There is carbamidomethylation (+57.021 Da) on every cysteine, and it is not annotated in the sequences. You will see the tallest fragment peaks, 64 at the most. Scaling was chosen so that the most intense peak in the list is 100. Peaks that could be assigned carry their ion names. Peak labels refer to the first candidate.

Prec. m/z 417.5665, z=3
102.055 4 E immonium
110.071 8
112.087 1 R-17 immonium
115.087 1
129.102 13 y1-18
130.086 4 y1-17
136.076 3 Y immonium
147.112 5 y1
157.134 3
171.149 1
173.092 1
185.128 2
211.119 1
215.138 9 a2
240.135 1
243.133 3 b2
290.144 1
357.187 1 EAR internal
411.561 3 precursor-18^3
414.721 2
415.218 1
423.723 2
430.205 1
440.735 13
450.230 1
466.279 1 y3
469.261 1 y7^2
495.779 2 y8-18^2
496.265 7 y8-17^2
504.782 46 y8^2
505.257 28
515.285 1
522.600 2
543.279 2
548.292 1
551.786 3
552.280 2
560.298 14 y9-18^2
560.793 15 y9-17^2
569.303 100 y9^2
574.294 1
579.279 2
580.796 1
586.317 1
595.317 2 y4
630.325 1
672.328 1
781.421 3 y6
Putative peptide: IEARSVERYK
Match probability: 99%
PTMs: none | Molecular formula: C54H91N17O17 | Theoretical neutral mass: 1249.6779 Da | Protein match: Unconventional myosin-Va (MYO5A, Q9Y4I1) | Protein's organism: Homo sapiens | Measured neutral mass: 1249.678 Da | Stretches of unproven order: S5-V6, R8-Y9

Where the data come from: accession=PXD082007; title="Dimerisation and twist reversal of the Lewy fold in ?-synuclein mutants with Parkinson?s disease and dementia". The sample comes from Homo sapiens. Sample details: material: brain; extract: sarkosyl-insoluble fraction; method: label-free LC-MS/MS, Q Exactive Plus. The digestion used trypsin. MS2 fragmentation method: HCD.